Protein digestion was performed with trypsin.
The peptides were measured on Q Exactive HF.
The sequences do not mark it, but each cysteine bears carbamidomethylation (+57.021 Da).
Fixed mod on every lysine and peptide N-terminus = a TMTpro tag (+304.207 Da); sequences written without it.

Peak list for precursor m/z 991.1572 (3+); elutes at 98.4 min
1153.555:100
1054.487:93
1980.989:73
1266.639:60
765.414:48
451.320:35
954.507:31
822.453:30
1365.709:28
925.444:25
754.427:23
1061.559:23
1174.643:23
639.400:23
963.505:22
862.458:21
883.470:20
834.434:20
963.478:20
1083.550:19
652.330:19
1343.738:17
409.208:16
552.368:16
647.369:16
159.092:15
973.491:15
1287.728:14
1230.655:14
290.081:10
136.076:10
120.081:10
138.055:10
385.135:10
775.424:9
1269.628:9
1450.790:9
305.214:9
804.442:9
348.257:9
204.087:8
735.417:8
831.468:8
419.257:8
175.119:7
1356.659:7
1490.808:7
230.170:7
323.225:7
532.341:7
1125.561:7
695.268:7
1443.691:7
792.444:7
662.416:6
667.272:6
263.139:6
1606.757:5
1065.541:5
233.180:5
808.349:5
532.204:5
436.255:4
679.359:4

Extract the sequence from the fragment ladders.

In neutral form, the 3+ precursor at m/z 991.1572 has a mass of 2970.450 Da.

y series, read from the C-terminus, starting from water plus a proton (19.018):
y1 451.320: +432.302 = K(+304.21)
y2 552.368: +101.048 = T
y3 639.400: +87.032 = S
y4 754.427: +115.027 = D
y5 883.470: +129.043 = E
y6 954.507: +71.037 = A
y7 1083.550: +129.043 = E
y8 1269.628: +186.078 = W
y9 1356.659: +87.031 = S
y10 1443.691: +87.032 = S
y11 1606.757: +163.066 = Y
Between the last y ion and the whole peptide (MH+): 1364.70 = unidentified residues

Reading from the N-terminal end, the b series starts at a proton (1.007):
b1 436.255: +435.248 = M with the terminal +304.21
b3 652.330: +216.075 = tentatively D + T, or E + S, order unknown
b4 765.414: +113.084 = L/I
b5 925.444: +160.030 = C(+57.02)
b6 1054.487: +129.043 = E
b7 1153.555: +99.068 = V
b8 1266.639: +113.084 = L/I
b9 1365.709: +99.070 = V

Sequence with mass gaps: M<gap 216.075>LCEVLVYSSWEAEDSTK. L is written for L/I.

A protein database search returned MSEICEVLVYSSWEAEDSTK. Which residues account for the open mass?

216.075: SE, 216.075 by calculation
Whole peptide: calculated 2970.449 Da, measured 2970.450.

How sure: very high
Fragment annotation: y(1) = 451.32, y(2) = 552.37, y(3) = 639.40, y(4) = 754.43, y(5) = 883.47, y(6) = 954.51, y(7) = 1083.55, y(8) = 1269.63, y(9) = 1356.66, y(10) = 1443.69, y(11) = 1606.76, b(1) = 436.26, b(3) = 652.33, b(4) = 765.41, b(5) = 925.44, b(6) = 1054.49, b(7) = 1153.56, b(8) = 1266.64, b(9) = 1365.71, y(7)-18 = 1065.54, a(7) = 1125.56, internal-VY = 263.14, internal-CE = 290.08, internal-EICE = 532.20, Y immonium = 136.08, W immonium = 159.09, whole tag = 305.21